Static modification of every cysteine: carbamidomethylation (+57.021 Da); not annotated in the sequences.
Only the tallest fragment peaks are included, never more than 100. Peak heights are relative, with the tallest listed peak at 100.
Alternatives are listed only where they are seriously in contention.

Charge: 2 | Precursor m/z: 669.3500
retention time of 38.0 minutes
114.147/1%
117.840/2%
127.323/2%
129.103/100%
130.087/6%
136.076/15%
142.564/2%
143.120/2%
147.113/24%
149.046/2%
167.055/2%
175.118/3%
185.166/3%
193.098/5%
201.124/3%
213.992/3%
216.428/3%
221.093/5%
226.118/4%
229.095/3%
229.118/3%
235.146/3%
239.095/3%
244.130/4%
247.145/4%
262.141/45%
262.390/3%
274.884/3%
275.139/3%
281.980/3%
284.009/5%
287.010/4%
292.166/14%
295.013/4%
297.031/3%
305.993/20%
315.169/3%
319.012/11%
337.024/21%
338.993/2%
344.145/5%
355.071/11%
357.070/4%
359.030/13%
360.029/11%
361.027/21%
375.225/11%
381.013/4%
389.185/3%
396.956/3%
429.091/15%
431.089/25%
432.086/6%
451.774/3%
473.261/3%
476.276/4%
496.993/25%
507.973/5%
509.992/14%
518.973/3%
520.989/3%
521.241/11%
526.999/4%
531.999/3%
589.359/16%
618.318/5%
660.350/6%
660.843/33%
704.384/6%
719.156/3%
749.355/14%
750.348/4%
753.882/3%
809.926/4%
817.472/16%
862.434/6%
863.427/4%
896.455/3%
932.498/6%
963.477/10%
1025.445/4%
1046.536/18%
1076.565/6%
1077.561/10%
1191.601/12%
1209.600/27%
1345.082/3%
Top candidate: KYNDIDLTIDK
How sure: 90%
Close rivals: n/a
Mods: none; Elemental formula: C59H96N14O21; Error: -1.5 ppm; Explained intensity: 55%; Backbone bonds with an ion: 10 of 10; Species: Homo sapiens; Neutral mass: 1336.685 Da; Order not fixed by the main ion series: none
What each peak is:
| m/z | ion |
|---|---|
| 129.10 | y1-H2O |
| 262.14 | y2 |
| 660.84 | prec-NH3^2+ |
| 1209.60 | y10 |
| 147.11 | y1 |
| 1046.54 | y9 |
| 589.36 | y5 |
| 817.47 | y7 |
| 136.08 | imm Y |
| 292.17 | b2 |
| 749.36 | b6 |
| 1191.60 | b10 |
| 521.24 | b4 |
| 375.23 | y3 |
| 963.48 | b8 |
| 704.38 | y6 |
| 862.43 | b7 |
| 1076.57 | b9 |
| 932.50 | y8 |
| 130.09 | y1-NH3 |
| 660.35 | prec-H2O^2+ |
| 344.15 | internal DID |
| 244.13 | y2-H2O |
| 476.28 | y4 |
| 201.12 | internal DI-CO |
| 275.14 | b2-NH3 |
| 229.12 | internal DI |
| 389.19 | b3-NH3 |

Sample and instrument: The sample was prepared from Homo sapiens. Dissociation method: HCD.